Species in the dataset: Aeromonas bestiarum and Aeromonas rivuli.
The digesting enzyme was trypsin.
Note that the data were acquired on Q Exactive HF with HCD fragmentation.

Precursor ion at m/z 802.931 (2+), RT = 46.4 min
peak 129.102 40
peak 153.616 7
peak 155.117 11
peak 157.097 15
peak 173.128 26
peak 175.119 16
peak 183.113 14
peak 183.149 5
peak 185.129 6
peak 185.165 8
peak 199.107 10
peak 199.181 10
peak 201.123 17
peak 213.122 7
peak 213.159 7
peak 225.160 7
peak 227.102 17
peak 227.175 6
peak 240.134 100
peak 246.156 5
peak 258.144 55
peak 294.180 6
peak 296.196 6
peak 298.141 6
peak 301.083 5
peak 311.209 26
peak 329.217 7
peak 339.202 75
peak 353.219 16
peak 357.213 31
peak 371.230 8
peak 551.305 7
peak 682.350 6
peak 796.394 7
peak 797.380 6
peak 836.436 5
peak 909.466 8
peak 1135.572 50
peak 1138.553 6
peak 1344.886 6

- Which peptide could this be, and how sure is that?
  GVTVIPEINMPAHAR, probability 99%

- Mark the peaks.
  {"a2": 129.102, "b2": 157.097, "internal-VT-CO": 173.128, "y1": 175.119, "internal-VT-H2O": 183.113, "internal-VI-CO": 185.165, "internal-PE-CO": 199.107, "internal-VT": 201.123, "internal-VI": 213.159, "internal-PE": 227.102, "b3-H2O": 240.134, "y2": 246.156, "b3": 258.144, "a4": 329.217, "b4-H2O": 339.202, "b4": 357.213, "y5": 551.305, "y6": 682.350, "y7": 796.394, "y8": 909.466, "y10": 1135.572}

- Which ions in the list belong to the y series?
  y1, y2, y5, y6, y7, y8 and y10.

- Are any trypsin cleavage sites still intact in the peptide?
  No.

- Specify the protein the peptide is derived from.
  beta-N-acetylhexosaminidase (WP2W18E01_39560, A0A6S4TBI5, Aeromonas caviae), residues 438 to 452; number of other genes with the same peptide: 24.